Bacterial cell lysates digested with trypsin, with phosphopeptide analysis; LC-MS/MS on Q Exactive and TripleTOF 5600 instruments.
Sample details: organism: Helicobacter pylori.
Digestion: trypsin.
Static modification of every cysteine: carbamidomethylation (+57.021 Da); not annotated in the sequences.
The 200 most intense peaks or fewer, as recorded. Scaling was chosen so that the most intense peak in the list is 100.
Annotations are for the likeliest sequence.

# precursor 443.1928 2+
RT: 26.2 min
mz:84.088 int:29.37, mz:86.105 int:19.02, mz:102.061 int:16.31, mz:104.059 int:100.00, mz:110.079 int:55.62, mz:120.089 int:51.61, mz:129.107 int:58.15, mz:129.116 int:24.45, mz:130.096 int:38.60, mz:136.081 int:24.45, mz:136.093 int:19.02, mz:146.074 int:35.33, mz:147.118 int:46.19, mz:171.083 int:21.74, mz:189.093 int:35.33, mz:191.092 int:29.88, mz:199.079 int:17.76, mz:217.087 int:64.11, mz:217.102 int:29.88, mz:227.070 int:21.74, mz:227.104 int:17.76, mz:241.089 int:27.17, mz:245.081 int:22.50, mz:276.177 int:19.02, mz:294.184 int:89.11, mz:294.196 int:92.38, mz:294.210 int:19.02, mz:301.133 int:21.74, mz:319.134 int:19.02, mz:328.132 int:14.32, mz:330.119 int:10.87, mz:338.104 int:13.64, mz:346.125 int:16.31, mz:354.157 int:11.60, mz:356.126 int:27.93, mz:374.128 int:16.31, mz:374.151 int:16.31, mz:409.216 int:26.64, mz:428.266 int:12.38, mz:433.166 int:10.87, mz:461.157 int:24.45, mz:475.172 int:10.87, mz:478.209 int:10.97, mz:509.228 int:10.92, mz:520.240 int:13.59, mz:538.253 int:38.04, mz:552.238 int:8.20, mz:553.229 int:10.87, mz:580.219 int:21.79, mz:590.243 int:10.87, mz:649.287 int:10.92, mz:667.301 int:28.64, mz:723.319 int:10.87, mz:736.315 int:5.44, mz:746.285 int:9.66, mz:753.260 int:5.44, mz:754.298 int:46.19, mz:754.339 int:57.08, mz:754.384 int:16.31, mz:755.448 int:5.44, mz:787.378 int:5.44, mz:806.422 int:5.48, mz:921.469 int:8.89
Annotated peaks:
m/z 294.184: y2
m/z 409.216: y3
m/z 538.253: y4
m/z 667.301: y5
m/z 754.339: y6
m/z 520.240: y4-H2O
m/z 649.287: y5-H2O
m/z 736.315: y6-H2O
m/z 330.119: b3-H2O
Best candidate: MSEEDFK
Assignment confidence: very strong, 98%
Competing matches: none in contention
PTMs: none
Chemical formula: C37H56N8O15S
Monoisotopic mass: 884.3586 Da
Precursor mass error: +14.1 ppm
Share of listed intensity explained: 17%
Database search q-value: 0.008
Precursor neutral mass: 884.371 Da